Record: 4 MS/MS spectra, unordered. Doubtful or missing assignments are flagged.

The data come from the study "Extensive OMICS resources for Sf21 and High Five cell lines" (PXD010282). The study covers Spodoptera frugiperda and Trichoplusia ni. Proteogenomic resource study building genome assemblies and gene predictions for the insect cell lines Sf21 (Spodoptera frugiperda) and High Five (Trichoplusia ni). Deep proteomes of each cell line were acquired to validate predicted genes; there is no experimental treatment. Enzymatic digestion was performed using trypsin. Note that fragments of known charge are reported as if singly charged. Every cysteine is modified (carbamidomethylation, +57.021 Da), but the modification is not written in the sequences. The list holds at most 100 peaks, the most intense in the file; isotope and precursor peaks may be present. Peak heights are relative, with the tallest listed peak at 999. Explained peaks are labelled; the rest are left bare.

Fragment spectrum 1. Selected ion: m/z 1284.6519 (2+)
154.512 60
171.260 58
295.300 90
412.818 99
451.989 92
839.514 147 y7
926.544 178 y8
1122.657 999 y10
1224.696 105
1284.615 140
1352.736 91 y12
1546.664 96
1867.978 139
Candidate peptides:
1) IEGNTSVEEGAQETPVSPNILNIR isolated at M+1 60%
Measured neutral mass: 2567.289 Da (M+1 peak)

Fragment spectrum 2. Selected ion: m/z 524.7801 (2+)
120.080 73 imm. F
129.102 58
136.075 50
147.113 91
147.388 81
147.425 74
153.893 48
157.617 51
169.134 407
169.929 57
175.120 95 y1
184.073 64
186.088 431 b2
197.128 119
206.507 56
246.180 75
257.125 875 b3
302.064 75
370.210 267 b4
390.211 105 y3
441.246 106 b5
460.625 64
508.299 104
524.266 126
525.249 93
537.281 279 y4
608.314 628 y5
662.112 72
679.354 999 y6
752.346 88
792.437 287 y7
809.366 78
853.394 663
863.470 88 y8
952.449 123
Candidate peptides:
1) (carb)-AAALAAFSQR 85%
Modifications: carbamylation on the N-terminus | Theoretical neutral mass: 1047.5461 Da | Matched intensity: 61% | Cleavages seen: 7 of 9 | Measured neutral mass: 1047.546 Da | Stretches of unproven order: A1-A2, S8-Q9

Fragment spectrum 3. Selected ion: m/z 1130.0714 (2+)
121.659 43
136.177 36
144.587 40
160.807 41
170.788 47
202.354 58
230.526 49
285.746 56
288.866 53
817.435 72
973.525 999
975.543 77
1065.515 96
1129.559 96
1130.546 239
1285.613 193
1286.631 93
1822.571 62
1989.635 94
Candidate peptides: unknown
Measured neutral mass: 2258.128 Da

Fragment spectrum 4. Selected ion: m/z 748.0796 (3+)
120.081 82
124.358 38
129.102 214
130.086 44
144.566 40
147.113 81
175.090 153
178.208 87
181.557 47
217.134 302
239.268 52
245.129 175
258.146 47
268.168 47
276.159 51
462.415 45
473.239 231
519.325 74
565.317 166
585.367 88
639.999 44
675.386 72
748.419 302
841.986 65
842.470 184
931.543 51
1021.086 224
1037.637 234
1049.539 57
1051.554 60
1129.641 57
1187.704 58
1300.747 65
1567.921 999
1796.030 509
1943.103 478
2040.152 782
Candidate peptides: no peptide assigned
Measured neutral mass: 2241.217 Da